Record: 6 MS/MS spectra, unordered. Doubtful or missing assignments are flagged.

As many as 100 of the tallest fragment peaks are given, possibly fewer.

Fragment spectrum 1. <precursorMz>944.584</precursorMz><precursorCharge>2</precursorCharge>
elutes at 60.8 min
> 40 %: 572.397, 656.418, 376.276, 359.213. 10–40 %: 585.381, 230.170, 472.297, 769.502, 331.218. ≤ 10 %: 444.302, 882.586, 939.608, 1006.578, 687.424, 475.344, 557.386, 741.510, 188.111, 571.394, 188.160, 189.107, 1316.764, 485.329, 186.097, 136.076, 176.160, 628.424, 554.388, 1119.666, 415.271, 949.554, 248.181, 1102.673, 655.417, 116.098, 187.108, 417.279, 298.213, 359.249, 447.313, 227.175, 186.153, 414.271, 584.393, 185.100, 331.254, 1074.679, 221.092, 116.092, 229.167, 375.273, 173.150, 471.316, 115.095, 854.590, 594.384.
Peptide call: [+229.1629]-EILALIGYVDPVK[+229.1629] [99%]
Monoisotopic mass: 1887.1487 Da | Bond coverage: 12 of 12 | Protein's organism: Mus musculus | Residues the ladder does not order: none
Peak annotations: 572.397 y3+ | 656.418 b4+ | 376.276 y1+ | 359.213 b1+ | 585.381 b3+ | 230.170 cleaved tag | 472.297 b2+ | 769.502 b5+ | 331.218 a1+ | 444.302 a2+ | 882.586 b6+ | 939.608 b7+ | 1006.578 y7+ | 687.424 y4+ | 475.344 y2+ | 557.386 a3+ | 741.510 a5+ | 1316.764 b10+ | 136.076 imm. Y | 628.424 a4+ | 554.388 y3-H2O+ | 1119.666 y8+ | 949.554 y6+ | 1102.673 b8+ | 298.213 int(ILA) | 359.249 y1-NH3+ | 227.175 int(IL) | 1074.679 a8+ | 221.092 int(GY) | 854.590 a6+

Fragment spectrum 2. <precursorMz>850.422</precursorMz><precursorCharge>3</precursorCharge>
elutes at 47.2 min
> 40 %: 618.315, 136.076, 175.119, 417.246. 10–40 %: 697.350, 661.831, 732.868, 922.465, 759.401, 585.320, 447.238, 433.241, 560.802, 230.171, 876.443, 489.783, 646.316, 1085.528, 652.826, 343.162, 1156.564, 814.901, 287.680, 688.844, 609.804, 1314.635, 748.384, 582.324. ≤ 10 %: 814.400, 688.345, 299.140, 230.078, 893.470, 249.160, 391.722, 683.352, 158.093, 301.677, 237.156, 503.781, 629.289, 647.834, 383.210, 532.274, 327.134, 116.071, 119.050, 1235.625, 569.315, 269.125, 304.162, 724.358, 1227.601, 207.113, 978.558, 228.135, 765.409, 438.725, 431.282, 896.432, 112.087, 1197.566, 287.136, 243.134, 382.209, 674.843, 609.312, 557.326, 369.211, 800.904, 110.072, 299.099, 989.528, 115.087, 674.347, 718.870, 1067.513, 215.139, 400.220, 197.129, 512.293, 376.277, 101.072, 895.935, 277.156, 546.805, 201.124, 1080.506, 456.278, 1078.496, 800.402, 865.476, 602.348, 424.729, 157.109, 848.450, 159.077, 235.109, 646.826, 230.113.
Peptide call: [+229.1629]-SREYQLNDSAAYYLNDLER [99%]
Monoisotopic mass: 2548.2397 Da | Bond coverage: 17 of 18 | Protein's organism: Mus musculus | Residues the ladder does not order: S1-R2
Peak annotations: 618.315 b8++ | 136.076 imm. Y | 175.119 y1+ | 417.246 y3+ | 697.350 b10++ | 661.831 b9++ | 732.868 b11++ | 922.465 y7+ | 759.401 y6+ | 585.320 b3-NH3+ | 447.238 b5++ | 560.802 b7++ | 230.171 cleaved tag | 876.443 b5-NH3+ | 646.316 y5+ | 1085.528 y8+ | 652.826 b9-H2O++ | 343.162 int(LND) | 1156.564 y9+ | 814.901 b12++ isotope | 688.844 b10-NH3++ | 609.804 b8-NH3++ | 1314.635 y11+ | 748.384 b4-NH3+ | 814.400 b12++ | 688.345 b10-H2O++ | 299.140 int(YY-CO) | 230.078 int(ND) | 893.470 b5+ | 249.160 int(YL-CO) | 158.093 y1-NH3+ | 301.677 b3++ | 237.156 b2++ | 503.781 b6++ | 629.289 y5-NH3+ | 383.210 b4++ | 532.274 y4+ | 327.134 int(YY) | 1235.625 b8+ | 304.162 y2+ | 724.358 b11-NH3++ | 1227.601 y10+ | 207.113 int(AY-CO) | 228.135 int(LN) | 765.409 b4+ | 438.725 b5-NH3++ | 896.432 b13++ isotope | 112.087 imm. R-NH3 | 287.136 y2-NH3+ | 243.134 int(LE) | 609.312 b8-H2O++ | 989.528 b6-NH3+ | 1067.513 y8-H2O+ | 215.139 int(LE-CO) | 400.220 y3-NH3+ | 101.072 imm. Q | 895.935 b13++ | 277.156 int(YL) | 456.278 b2-NH3+ | 865.476 a5+ | 602.348 b3+ | 157.109 y1-H2O+ | 159.077 int(SA) | 235.109 int(AY) | 230.113 int(SAA)

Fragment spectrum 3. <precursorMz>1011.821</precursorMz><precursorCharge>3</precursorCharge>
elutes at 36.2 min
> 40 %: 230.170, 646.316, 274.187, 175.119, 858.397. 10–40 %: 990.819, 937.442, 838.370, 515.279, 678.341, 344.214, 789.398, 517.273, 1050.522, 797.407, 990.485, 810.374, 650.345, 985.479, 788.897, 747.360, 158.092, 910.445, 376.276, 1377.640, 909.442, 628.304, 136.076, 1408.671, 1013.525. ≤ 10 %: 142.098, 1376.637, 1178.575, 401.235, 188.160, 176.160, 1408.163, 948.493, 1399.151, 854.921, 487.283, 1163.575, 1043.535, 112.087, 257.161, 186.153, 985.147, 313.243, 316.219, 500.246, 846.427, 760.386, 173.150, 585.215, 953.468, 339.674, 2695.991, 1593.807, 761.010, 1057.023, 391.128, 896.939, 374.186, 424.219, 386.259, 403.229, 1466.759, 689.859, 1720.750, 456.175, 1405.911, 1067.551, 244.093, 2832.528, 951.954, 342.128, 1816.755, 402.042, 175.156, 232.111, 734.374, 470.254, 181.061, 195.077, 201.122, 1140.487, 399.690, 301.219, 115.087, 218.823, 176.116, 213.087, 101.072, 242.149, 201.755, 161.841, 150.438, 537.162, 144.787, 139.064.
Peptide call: [+229.1629]-NGNYC[+57.0215]VLQM[+15.9949]DQSYK[+229.1629]PDENEVR [99%]
Monoisotopic mass: 3032.4374 Da | Bond coverage: 17 of 20 | Protein's organism: Mus musculus | Residues the ladder does not order: Q11-S12, Y13-K14, P15-D16
Peak annotations: 230.170 cleaved tag | 646.316 y5+ | 274.187 y2+ | 175.119 y1+ | 858.397 y7+ | 990.819 parent-CH4SO+++ isotope | 937.442 b6+ | 838.370 b5+ | 515.279 b3+ | 678.341 b4+ | 344.214 b1+ | 517.273 y4+ | 1050.522 b7+ | 797.407 y11++ | 990.485 parent-CH4SO+++ | 810.374 a5+ | 650.345 a4+ | 788.897 y11-NH3++ | 158.092 y1-NH3+ | 910.445 a6+ isotope | 909.442 a6+ | 628.304 y5-H2O+ | 136.076 imm. Y | 1178.575 b8+ | 401.235 b2+ | 854.921 y12++ | 487.283 a3+ | 112.087 imm. R-NH3 | 257.161 y2-NH3+ | 316.219 a1+ | 500.246 y4-NH3+ | 585.215 int(PDENE) | 1593.807 y11+ | 391.128 int(QM[+15.9949]D) | 403.229 y3+ | 689.859 y9++ | 456.175 int(PDEN) | 244.093 int(DQ) | 342.128 int(PDE) | 213.087 int(PD) | 101.072 imm. Q | 242.149 int(LQ)

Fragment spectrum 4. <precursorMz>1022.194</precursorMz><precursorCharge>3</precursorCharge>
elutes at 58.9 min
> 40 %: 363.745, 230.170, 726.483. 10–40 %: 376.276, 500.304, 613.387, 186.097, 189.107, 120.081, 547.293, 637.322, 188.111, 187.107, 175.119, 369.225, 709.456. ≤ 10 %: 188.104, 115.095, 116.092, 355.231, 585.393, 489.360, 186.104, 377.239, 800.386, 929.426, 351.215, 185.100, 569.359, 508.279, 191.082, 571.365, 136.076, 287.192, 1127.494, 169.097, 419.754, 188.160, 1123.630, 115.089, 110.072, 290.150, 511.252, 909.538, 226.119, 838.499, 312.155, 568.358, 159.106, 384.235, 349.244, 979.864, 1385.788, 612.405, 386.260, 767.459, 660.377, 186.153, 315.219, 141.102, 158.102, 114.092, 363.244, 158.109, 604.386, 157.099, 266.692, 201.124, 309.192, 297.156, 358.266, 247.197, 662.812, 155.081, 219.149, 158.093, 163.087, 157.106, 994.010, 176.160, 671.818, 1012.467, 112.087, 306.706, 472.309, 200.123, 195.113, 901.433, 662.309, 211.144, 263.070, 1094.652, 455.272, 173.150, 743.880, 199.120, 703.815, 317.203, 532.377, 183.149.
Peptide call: [+229.1629]-FMEYEM[+15.9949]DLTFVGVVGM[+15.9949]LDPPRK[+229.1629] [90%]
Monoisotopic mass: 3063.5525 Da | Bond coverage: 9 of 21 | Protein's organism: Mus musculus | Residues the ladder does not order: M6-D18
Peak annotations: 363.745 y4++ | 230.170 cleaved tag | 726.483 y4+ | 376.276 y1+ | 120.081 imm. F | 637.322 b3+ | 709.456 y4-NH3+ | 355.231 y4-NH3++ | 377.239 b1+ | 800.386 b4+ | 929.426 b5+ | 351.215 int(PPR) | 508.279 b2+ | 136.076 imm. Y | 1127.494 b7-CH4SO+ | 349.244 a1+ | 612.405 y3-NH3+ | 315.219 y3++ | 266.692 y2++ | 358.266 y1-H2O+ | 1012.467 b6-CH4SO+ | 112.087 imm. R-NH3 | 306.706 y3-NH3++ | 901.433 a5+ | 1094.652 y8-CH4SO+ | 532.377 y2+

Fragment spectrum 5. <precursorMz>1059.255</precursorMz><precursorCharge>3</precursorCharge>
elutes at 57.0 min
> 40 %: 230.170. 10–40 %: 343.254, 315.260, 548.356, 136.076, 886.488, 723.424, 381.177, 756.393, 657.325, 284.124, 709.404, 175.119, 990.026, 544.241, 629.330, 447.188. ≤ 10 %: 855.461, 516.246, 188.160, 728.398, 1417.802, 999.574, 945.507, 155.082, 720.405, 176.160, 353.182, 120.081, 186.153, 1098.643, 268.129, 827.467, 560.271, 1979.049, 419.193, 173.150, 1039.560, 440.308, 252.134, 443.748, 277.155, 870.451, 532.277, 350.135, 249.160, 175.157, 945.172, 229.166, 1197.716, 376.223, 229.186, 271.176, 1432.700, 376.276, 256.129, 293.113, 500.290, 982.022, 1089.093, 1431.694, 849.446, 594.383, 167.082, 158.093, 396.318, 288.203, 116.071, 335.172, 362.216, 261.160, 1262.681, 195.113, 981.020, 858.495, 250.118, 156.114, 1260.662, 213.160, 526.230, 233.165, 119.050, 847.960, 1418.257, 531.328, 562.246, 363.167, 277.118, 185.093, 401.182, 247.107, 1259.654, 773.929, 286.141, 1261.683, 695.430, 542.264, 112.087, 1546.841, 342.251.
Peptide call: [+229.1629]-LPPGEYIVVPSTFEPNK[+229.1629]EGDFLLR [99%]
Monoisotopic mass: 3174.7371 Da | Bond coverage: 15 of 23 | Protein's organism: Mus musculus | Residues the ladder does not order: P3-G4, P10-F13, P15-K17, G19-D20, F21-L22
Peak annotations: 230.170 cleaved tag | 343.254 b1+ | 315.260 a1+ | 548.356 y4+ | 136.076 imm. Y | 886.488 b6+ | 723.424 b5+ | 381.177 int(PPGE) | 657.325 int(PPGEYI) | 284.124 int(PGE) | 709.404 y10++ | 175.119 y1+ | 990.026 y15++ | 544.241 int(PPGEY) | 447.188 int(PGEY) | 1417.802 y10+ | 999.574 b7+ | 945.507 y23+++ isotope | 155.082 int(PG) | 720.405 y6+ | 120.081 imm. F | 1098.643 b8+ | 268.129 int(PST-H2O) | 560.271 int(PGEYI) | 1979.049 y15+ | 1039.560 y16++ | 440.308 b2+ | 252.134 int(PPG) | 277.155 int(YI) | 870.451 int(PNK[+229.1629]EGD) | 350.135 int(GEY) | 249.160 int(YI-CO) | 945.172 y23+++ | 1197.716 b9+ | 376.223 int(YIV) | 271.176 y2-NH3+ | 293.113 int(EY) | 1089.093 y17++ | 849.446 y7+ | 594.383 b4+ | 167.082 int(PS-H2O) | 158.093 y1-NH3+ | 288.203 y2+ | 261.160 int(FL) | 195.113 int(PP) | 981.020 y15-H2O++ | 858.495 a6+ | 213.160 int(IV) | 233.165 int(FL-CO) | 531.328 y4-NH3+ | 277.118 int(FE) | 185.093 int(PS) | 773.929 y11++ | 286.141 int(PST) | 695.430 a5+ | 112.087 imm. R-NH3 | 1546.841 y11+

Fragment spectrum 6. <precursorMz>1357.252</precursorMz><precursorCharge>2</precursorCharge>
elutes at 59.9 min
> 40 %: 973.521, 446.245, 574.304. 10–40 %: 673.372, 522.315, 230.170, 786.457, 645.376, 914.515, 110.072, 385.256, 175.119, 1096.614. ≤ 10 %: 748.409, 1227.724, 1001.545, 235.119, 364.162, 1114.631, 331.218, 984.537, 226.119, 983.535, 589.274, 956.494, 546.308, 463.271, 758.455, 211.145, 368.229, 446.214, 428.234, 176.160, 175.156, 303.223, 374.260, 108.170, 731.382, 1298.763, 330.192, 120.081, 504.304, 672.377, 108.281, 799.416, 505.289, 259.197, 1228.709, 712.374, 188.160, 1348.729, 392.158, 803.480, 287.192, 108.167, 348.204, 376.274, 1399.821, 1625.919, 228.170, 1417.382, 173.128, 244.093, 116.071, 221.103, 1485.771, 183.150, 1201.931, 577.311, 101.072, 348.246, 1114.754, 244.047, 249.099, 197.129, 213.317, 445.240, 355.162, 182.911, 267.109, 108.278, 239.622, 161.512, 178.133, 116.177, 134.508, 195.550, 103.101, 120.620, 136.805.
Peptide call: no peptide assigned

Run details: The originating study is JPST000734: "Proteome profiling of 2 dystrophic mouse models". The sample under study is from Mus musculus. Cleaved with trypsin. Instrument used: Q Exactive. Fragmentation used: HCD.